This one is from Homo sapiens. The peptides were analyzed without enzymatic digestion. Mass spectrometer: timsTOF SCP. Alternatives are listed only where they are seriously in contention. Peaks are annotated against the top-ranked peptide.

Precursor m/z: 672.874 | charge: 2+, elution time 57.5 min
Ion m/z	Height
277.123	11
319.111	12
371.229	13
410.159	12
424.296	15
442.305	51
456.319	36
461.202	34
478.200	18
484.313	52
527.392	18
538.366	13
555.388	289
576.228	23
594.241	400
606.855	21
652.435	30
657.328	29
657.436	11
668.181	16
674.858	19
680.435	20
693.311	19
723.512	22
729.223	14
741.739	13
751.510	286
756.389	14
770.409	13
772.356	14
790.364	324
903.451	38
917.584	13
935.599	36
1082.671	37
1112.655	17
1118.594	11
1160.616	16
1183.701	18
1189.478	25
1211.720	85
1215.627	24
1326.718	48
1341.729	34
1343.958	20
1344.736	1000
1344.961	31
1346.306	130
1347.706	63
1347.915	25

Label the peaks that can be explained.
- 410.159: y3 +FED
- 594.241: y5 +PS
- 693.311: y6 +V
- 790.364: y7 +P
- 903.451: y8 +L
- 442.305: b4
- 555.388: b5 +L
- 652.435: b6 +P
- 751.510: b7 +V
- 935.599: b9 +PS
- 1082.671: b10 +F
- 1211.720: b11 +E
- 576.228: y5-H2O
- 772.356: y7-H2O
- 424.296: b4-H2O
- 538.366: b5-NH3
- 917.584: b9-H2O
- 527.392: a5
- 723.512: a7
- 1183.701: a11
- 1344.736: precursor
- 277.123: int. FE
- 456.319: int. KTLL
- 461.202: int. PSFE
- 657.328: int. PVPSFE

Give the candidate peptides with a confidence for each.
VKTLLPVPSFED - secure, 99%